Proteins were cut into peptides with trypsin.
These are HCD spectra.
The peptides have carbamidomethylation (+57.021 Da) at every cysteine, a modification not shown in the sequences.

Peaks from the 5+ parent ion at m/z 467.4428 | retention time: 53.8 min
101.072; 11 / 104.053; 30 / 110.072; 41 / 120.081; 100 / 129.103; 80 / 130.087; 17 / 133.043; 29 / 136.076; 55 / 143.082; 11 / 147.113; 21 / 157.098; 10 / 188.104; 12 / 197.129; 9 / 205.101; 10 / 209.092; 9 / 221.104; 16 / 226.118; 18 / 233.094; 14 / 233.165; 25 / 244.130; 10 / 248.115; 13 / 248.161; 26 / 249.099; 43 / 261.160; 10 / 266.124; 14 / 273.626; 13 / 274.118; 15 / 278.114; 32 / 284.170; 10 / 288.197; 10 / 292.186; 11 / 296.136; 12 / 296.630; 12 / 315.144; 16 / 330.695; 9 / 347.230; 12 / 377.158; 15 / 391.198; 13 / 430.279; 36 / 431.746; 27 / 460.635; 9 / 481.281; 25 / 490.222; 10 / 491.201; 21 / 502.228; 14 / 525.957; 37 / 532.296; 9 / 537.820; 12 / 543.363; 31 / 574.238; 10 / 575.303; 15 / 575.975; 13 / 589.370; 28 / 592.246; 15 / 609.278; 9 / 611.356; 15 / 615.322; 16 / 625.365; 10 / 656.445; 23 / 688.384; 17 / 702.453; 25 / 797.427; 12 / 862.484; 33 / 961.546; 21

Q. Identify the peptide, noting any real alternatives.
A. QHQNTMEDKFIVCLNKVTK - secure, 99%

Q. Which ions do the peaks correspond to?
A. 101.072 (a1), 104.053 (imm M), 110.072 (imm H), 120.081 (imm F), 129.103 (y1-H2O), 130.087 (y1-NH3), 133.043 (imm C(cam)), 147.113 (y1), 197.129 (y5 3+), 205.101 (internal TM-CO), 233.094 (internal TM), 233.165 (internal FI-CO), 244.130 (internal DK), 248.115 (b2-H2O), 248.161 (y2), 249.099 (b2-NH3), 261.160 (internal FI), 266.124 (b2), 296.136 (b5-H2O 2+), 296.630 (b5-NH3 2+), 347.230 (y3), 377.158 (b3-NH3), 391.198 (internal DKF), 431.746 (y7 2+), 481.281 (y8 2+), 490.222 (b4-H2O), 491.201 (b4-NH3), 537.820 (y9 2+), 589.370 (y5), 592.246 (b5-NH3), 609.278 (b5), 611.356 (y10 2+), 702.453 (y6), 862.484 (y7), 961.546 (y8)

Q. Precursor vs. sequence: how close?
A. Calc. m/z 467.4406, error +4.6 ppm.

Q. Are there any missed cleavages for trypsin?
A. 2 skipped, after K9 and K16.

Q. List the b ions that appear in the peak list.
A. b2 and b5.